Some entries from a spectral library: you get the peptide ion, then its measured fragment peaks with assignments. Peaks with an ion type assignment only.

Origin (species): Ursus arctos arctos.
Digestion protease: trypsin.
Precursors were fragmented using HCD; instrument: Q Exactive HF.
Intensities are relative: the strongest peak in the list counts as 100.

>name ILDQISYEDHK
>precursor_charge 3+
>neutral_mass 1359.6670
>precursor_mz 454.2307
[891.424,38] "y7" / [778.339,100] "y6" / [760.330,21] "y6-H2O" / [691.305,42] "y5" /
[528.241,30] "y4" / [510.232,16] "y4-H2O" / [399.204,21] "y3" / [357.179,38] "internal LDQ" /
[284.173,70] "y2" / [266.162,29] "y2-H2O" / [244.094,90] "internal DQ" / [229.121,17] "internal LD" /
[227.176,31] "b2" / [201.124,26] "internal IS" / [199.181,75] "a2" / [147.113,37] "y1" /
[136.076,55] "immonium Y" / [130.087,26] "y1-NH3" / [129.103,57] "y1-H2O" / [110.072,87] "immonium H" /
[102.056,54] "immonium E" / [101.072,34] "immonium Q"
Assignment confidence: almost certain, 99%

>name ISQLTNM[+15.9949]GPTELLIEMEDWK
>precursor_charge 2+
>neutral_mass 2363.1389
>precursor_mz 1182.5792
[1922.886,21] "y16" / [1858.881,16] "y16-CH4SO" / [1821.850,23] "y15" / [1757.846,19] "y15-CH4SO" /
[1707.804,20] "y14" / [1643.805,22] "y14-CH4SO" / [1560.767,89] "y13" / [1503.739,61] "y12" /
[1305.630,15] "y10" / [1176.601,36] "y9" / [1063.510,55] "y8" / [950.428,58] "y7" /
[837.345,100] "y6" / [819.330,18] "y6-H2O" / [708.302,54] "y5" / [577.262,30] "y4" /
[525.304,13] "b5-H2O" / [448.219,25] "y3" / [333.191,60] "y2" / [329.182,48] "b3" /
[311.171,40] "b3-H2O" / [242.149,15] "internal QL" / [216.098,31] "internal SQ"
Assignment confidence: almost certain, 99%

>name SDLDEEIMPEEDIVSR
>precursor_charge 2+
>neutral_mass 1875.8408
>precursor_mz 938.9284
[1561.704,5] "y13" / [1446.680,6] "y12" / [1317.635,12] "y11" / [1299.626,2] "y11-H2O" /
[1188.592,26] "y10" / [1075.509,59] "y9" / [1057.495,2] "y9-H2O" / [944.468,100] "y8" /
[927.446,3] "y8-NH3" / [847.415,2] "y7" / [802.346,6] "b7" / [784.334,3] "b7-H2O" /
[718.373,6] "y6" / [689.262,15] "b6" / [671.251,7] "b6-H2O" / [589.330,5] "y5" /
[560.219,6] "b5" / [542.208,4] "b5-H2O" / [487.204,8] "internal LDEE" / [474.303,11] "y4" /
[471.173,2] "internal PEED" / [431.177,8] "b4" / [413.165,3] "b4-H2O" / [374.119,10] "internal DEE" /
[372.177,3] "internal EEI" / [361.219,3] "y3" / [358.161,3] "internal LDE" / [354.167,2] "internal EEI-H2O" /
[344.145,2] "internal DLD" / [316.150,4] "b3" / [262.151,3] "y2" / [259.092,4] "internal EE" /
[245.076,6] "internal DE" / [229.118,5] "internal DL" / [203.066,5] "b2" / [175.119,3] "y1"
Assignment confidence: almost certain, 99%

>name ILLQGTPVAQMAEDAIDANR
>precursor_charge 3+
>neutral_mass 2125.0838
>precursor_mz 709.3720
[1304.597,11] "y12" / [1233.557,8] "y11" / [1216.530,7] "y11-NH3" / [1105.499,50] "y10" /
[1021.608,26] "b10" / [1003.599,10] "b10-H2O" / [974.458,100] "y9" / [903.420,91] "y8" /
[893.552,13] "b9" / [885.410,17] "y8-H2O" / [875.542,9] "b9-H2O" / [822.514,29] "b8" /
[804.501,13] "b8-H2O" / [774.377,86] "y7" / [659.350,79] "y6" / [626.390,26] "b6" /
[608.378,22] "b6-H2O" / [588.313,56] "y5" / [475.228,65] "y4" / [396.226,22] "internal PVAQ" /
[360.201,71] "y3" / [340.260,8] "b3" / [316.115,12] "internal AED" / [289.163,8] "y2" /
[272.136,7] "y2-NH3" / [268.167,9] "internal PVA" / [242.151,13] "internal LQ" / [227.176,37] "b2" /
[203.085,8] "internal MA" / [201.088,11] "internal AE" / [200.104,23] "internal AQ" / [199.181,26] "a2" /
[197.129,13] "internal PV" / [175.120,18] "y1" / [175.092,7] "internal MA-CO" / [169.134,16] "internal PV-CO"
Assignment confidence: almost certain, 99%